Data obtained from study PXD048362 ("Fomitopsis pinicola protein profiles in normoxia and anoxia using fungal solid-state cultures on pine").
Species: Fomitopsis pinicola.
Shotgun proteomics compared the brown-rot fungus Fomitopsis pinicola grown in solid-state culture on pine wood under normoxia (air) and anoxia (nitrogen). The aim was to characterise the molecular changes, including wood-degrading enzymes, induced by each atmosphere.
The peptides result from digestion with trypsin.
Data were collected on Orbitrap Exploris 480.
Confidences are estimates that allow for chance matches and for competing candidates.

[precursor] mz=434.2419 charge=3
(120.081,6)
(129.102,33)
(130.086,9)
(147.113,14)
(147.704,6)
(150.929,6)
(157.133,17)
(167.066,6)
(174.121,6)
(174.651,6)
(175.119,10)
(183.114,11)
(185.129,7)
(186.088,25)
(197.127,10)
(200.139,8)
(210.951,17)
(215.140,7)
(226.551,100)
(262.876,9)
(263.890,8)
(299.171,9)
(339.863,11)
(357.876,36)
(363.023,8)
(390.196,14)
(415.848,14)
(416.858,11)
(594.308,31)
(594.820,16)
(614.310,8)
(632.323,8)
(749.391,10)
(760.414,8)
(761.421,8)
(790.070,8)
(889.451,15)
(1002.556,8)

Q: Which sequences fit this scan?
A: IANLEKEINEK
Chance of being right: 99%

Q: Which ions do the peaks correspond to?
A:
| m/z | ion |
|---|---|
| 129.102 | y1-H2O |
| 130.086 | y1-NH3 |
| 147.113 | y1 |
| 157.133 | a2 |
| 185.129 | b2 |
| 299.171 | b3 |
| 390.196 | y3 |
| 594.308 | y10++ |
| 614.310 | y5-H2O |
| 632.323 | y5 |
| 760.414 | y6 |
| 889.451 | y7 |
| 1002.556 | y8 |